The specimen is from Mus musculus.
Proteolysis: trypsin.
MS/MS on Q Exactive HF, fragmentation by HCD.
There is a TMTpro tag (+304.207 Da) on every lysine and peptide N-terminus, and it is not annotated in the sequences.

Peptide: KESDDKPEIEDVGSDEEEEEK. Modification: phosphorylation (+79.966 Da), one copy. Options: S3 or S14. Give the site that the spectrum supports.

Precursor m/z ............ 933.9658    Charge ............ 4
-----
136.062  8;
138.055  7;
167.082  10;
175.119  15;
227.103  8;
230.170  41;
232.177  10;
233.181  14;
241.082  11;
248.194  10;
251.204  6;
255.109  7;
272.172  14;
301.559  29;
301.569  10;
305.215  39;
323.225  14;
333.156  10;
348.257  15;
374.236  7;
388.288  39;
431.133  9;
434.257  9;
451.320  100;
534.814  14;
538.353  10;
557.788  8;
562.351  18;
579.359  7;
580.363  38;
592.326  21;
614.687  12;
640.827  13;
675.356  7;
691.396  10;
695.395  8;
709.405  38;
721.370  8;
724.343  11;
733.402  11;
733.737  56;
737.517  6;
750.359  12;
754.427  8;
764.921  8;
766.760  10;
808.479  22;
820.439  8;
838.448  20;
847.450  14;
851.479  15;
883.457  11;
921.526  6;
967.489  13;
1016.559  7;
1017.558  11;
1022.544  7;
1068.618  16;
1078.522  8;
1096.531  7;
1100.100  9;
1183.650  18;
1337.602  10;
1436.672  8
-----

The site turns out to be S14: KESDDKPEIEDVGS(+79.97)DEEEEEK. Putting the modification on S14 matches b5^2+ at 592.326, b11^3+ at 733.737 and b6^2+ at 808.479; putting it on S3 does not.

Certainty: almost certain, 99%
Assigned peaks:
227.103  internal PE
305.215  cleaved tag
451.320  y1
534.814  b4^2+
562.351  y2-H2O
580.363  y2
592.326  b5^2+
614.687  b8^3+
691.396  y3-H2O
695.395  b10^3+
709.405  y3
733.737  b11^3+
737.517  b1
766.760  b12^3+
808.479  b6^2+
820.439  y4-H2O
838.448  y4
921.526  b8^2+
967.489  y5
1068.618  b4
1078.522  y6-H2O
1096.531  y6
1100.100  b11^2+
1183.650  b5
1337.602  y9-H3PO4
1436.672  y10-H3PO4